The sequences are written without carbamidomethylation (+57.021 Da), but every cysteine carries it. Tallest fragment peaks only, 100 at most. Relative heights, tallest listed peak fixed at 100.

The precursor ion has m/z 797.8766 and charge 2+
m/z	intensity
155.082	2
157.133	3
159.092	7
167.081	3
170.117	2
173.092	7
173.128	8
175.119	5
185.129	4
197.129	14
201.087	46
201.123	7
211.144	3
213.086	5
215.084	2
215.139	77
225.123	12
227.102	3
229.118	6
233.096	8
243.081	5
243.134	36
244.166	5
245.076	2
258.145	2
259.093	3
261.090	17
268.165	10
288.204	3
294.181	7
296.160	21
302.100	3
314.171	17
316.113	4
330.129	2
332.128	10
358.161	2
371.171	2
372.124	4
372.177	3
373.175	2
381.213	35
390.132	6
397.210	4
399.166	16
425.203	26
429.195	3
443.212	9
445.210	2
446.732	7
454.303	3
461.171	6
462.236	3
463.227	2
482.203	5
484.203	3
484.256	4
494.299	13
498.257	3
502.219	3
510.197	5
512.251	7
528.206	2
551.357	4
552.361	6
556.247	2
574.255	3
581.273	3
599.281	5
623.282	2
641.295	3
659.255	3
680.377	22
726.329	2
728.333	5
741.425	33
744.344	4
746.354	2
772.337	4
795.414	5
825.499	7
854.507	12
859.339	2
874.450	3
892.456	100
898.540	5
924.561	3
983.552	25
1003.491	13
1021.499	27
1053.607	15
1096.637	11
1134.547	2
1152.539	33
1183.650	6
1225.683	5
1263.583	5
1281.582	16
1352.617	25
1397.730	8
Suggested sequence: ELAEMEPDWISFK, probability 99%
Theoretical neutral mass: 1593.7385 Da | Measured neutral mass: 1593.739 Da | Specificity: one end was not made by the enzyme
Fragment ions: int. LA-CO (157.133) | W immonium (159.092) | int. AE-CO (173.092) | int. IS-CO (173.128) | int. LA (185.129) | int. AE (201.087) | int. IS (201.123) | int. PD (213.086) | a_2 (215.139) | b_2-H2O (225.123) | int. EP (227.102) | int. EM-CO (233.096) | int. EM-H2O (243.081) | b_2 (243.134) | int. EM (261.090) | y_2 (294.181) | b_3-H2O (296.160) | b_3 (314.171) | int. AEM (332.128) | int. EME-H2O (372.124) | y_3 (381.213) | int. EME (390.132) | int. PDW (399.166) | b_4-H2O (425.203) | b_4 (443.212) | int. LAEM (445.210) | y_7²⁺ (446.732) | int. AEME (461.171) | y_4 (494.299) | int. PDWI (512.251) | int. EPDW (528.206) | b_5-H2O (556.247) | b_5 (574.255) | int. PDWIS (599.281) | y_10²⁺ (641.295) | y_5 (680.377) | int. PDWISF (746.354) | y_7-H2O (874.450) | y_7 (892.456) | y_8-H2O (1003.491) | y_8 (1021.499) | y_9 (1152.539) | y_10 (1281.582) | y_11 (1352.617)

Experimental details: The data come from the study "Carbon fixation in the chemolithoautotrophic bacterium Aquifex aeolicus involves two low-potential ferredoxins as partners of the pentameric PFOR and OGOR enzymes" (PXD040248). The biological source of the sample is Aquifex aeolicus. Sample conditions: strain: VF5; material: cells; medium: SME mineral medium with thiosulfate under H2/CO2; time: late exponential phase; extract: total protein extract (5% SDS), S-Trap digestion. Protein cleavage by trypsin. Instrument: Q Exactive; fragmentation: HCD.